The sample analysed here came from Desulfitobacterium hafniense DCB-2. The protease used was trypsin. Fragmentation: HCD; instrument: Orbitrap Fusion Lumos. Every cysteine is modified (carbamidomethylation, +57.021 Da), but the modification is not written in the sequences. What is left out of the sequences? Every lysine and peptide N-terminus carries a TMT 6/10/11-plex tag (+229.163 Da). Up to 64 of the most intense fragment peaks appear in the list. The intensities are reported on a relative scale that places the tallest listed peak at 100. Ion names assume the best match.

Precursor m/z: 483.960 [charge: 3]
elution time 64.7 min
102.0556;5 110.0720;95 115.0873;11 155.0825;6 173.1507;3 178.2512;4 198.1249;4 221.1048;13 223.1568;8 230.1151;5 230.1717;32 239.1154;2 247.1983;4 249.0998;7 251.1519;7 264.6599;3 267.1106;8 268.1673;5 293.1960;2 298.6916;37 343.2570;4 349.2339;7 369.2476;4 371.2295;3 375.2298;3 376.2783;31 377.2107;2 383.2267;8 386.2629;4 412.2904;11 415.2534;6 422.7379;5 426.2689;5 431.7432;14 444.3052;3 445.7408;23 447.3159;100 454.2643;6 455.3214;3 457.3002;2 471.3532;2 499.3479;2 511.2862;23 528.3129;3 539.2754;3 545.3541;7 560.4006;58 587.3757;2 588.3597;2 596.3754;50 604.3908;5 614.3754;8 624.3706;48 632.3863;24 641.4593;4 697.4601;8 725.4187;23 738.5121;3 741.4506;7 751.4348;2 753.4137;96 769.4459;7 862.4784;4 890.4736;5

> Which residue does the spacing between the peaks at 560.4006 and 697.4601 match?
Observed 137.0595, residue mass 137.0589, matched to histidine (H).

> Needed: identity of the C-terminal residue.
K, lysine.

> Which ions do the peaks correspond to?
{"376.2783": "y1 +K", "447.3159": "y2 +A", "560.4006": "y3 +L", "697.4601": "y4 +H", "349.2339": "y4^2", "383.2267": "b1 +H(+15.99)", "454.2643": "b2 +A", "511.2862": "b3 +G", "624.3706": "b4 +I", "753.4137": "b5 +E", "377.2107": "b5^2", "890.4736": "b6 +H", "445.7408": "b6^2", "426.2689": "a2", "596.3754": "a4", "725.4187": "a5", "862.4784": "a6", "223.1568": "int HL-CO", "239.1154": "int EH-CO", "249.0998": "int EH-H2O", "251.1519": "int HL", "267.1106": "int EH", "102.0556": "imm(E)", "110.0720": "imm(H)", "230.1717": "intact tag"}

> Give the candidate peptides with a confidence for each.
H(+15.99)AGIEHLAK
Match probability: 0.90

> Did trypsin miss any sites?
None present.

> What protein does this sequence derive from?
CTP synthase (pyrG, Q24MK9), residues 315 to 323.

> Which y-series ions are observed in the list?
y1, y2, y3 and y4.